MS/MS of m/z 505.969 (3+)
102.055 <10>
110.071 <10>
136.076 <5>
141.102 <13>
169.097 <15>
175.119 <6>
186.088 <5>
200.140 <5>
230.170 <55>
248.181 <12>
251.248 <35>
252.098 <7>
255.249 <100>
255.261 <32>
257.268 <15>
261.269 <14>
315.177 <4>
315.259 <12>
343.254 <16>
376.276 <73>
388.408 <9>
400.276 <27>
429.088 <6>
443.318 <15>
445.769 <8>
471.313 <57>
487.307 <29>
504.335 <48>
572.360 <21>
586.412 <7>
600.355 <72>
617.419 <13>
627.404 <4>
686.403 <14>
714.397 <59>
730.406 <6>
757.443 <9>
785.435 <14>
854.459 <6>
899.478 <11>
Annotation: 376.276: y1, 504.335: y2, 617.419: y3, 343.254: b1, 400.276: b2, 471.313: b3, 600.355: b4, 714.397: b5, 785.435: b6, 899.478: b7, 487.307: y2-NH3, 315.259: a1, 443.318: a3, 572.360: a4, 686.403: a5, 757.443: a6, 186.088: int NA, 102.055: immonium E, 230.170: tag ion
What it could be:
* (+229.16)-IGAENANLQK(+229.16) 99%
Modified residues: a TMT 6/10/11-plex tag on the N-terminus and a TMT 6/10/11-plex tag on K10
Formula: C60[13C]8H116N16[15N]2O20
Monoisotopic mass: 1514.8822 Da
Bond coverage: 9 of 9
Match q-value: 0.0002
Source protein: Carbonic anhydrase (A0A3Q2G2H2)
Position in protein: 149-158
Neutral mass: 1514.885 Da

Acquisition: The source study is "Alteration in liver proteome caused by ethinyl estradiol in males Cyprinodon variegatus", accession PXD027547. The analysed material came from Cyprinodon variegatus. Experimental condition: run type: fraction series; material: liver; sex: male; TMT mix: 5 ethinyl estradiol 100 ng/L pools and 5 solvent control (DMSO) pools; time: 7 days exposure. Enzymatic digestion was performed using trypsin. Run on LTQ Orbitrap Elite.